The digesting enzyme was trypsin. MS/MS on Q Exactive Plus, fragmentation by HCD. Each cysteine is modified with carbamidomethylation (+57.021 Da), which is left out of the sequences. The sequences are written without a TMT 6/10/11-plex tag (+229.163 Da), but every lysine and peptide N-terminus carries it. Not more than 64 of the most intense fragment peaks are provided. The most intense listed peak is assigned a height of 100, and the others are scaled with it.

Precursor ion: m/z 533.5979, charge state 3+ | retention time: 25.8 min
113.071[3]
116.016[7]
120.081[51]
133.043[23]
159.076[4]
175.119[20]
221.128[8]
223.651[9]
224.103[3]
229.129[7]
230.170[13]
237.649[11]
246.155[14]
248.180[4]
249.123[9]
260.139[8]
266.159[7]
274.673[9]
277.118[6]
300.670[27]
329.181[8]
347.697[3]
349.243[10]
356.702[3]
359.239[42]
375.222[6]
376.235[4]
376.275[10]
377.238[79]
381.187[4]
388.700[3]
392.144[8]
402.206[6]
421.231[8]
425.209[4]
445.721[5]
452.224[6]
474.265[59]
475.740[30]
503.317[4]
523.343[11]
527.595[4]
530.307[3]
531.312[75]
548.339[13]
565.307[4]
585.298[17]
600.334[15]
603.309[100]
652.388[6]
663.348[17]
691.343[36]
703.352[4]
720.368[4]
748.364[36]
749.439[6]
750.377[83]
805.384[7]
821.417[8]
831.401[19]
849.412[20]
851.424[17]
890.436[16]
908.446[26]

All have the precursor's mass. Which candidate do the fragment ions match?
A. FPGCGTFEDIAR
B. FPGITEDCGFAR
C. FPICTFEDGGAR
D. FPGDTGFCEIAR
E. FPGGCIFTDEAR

Choice A, FPGCGTFEDIAR.

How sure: near certain
Marked peaks:
imm. F 120.081
imm. C(cam) 133.043
internal GT 159.076
y1 175.119
internal TF-CO 221.128
y2-NH3 229.129
tag ion 230.170
y2 246.155
internal TF 249.123
internal FE 277.118
a1 349.243
y3 359.239
b1 377.238
internal FED 392.144
y8-H2O++ 445.721
y4 474.265
a3 503.317
prec-H2O+++ 527.595
b3 531.312
y5-H2O 585.298
y5 603.309
a4 663.348
b4 691.343
a5 720.368
b5 748.364
y6 750.377
a6 821.417
b6-H2O 831.401
b6 849.412
y7 851.424
y8-H2O 890.436
y8 908.446